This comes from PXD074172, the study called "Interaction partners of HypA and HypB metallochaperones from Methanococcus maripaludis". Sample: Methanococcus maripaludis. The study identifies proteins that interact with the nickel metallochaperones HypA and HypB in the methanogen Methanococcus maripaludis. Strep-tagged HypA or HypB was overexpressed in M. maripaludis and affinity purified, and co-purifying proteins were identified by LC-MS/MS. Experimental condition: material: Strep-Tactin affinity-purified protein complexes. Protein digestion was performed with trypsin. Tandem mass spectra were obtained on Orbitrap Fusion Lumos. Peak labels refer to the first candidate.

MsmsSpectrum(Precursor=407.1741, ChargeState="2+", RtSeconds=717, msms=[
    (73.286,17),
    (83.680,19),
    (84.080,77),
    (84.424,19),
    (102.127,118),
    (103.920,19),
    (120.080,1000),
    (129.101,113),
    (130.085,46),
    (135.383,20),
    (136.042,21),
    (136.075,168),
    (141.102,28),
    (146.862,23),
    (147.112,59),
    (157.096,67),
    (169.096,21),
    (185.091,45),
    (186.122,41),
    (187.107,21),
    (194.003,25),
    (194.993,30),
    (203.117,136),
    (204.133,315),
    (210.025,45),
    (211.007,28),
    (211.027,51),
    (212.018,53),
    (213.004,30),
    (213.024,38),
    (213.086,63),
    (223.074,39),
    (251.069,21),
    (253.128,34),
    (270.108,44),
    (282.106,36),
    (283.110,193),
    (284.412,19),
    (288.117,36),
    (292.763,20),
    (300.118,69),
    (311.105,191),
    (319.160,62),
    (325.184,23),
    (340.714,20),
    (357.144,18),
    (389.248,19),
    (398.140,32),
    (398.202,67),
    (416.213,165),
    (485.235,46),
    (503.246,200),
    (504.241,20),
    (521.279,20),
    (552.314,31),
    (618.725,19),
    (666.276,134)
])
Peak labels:
| m/z | ion |
|---|---|
| 147.112 | y1+ +K |
| 204.133 | y2+ +G |
| 319.160 | y3+ +D |
| 416.213 | y4+ +P |
| 503.246 | y5+ +S |
| 666.276 | y6+ +M[Dioxidation] |
| 311.105 | b2+ +FM[Dioxidation] |
| 398.140 | b3+ +S |
| 129.101 | y1-H2O+ |
| 130.085 | y1-NH3+ |
| 186.122 | y2-H2O+ |
| 187.107 | y2-NH3+ |
| 398.202 | y4-H2O+ |
| 485.235 | y5-H2O+ |
| 283.110 | a2+ |
| 157.096 | internal SP-CO |
| 185.091 | internal SP |
| 213.086 | internal PD |
| 223.074 | internal M[Dioxidation]S-CO |
| 251.069 | internal M[Dioxidation]S |
| 270.108 | internal PDG |
| 282.106 | internal SPD-H2O |
| 300.118 | internal SPD |
| 84.080 | immonium K-NH3 |
| 120.080 | immonium F |
Top candidate: FM[Dioxidation]SPDGK [fairly high, 90%]
Intensity explained: 73%; Bond coverage: 6 of 6; Measured neutral mass: 812.334 Da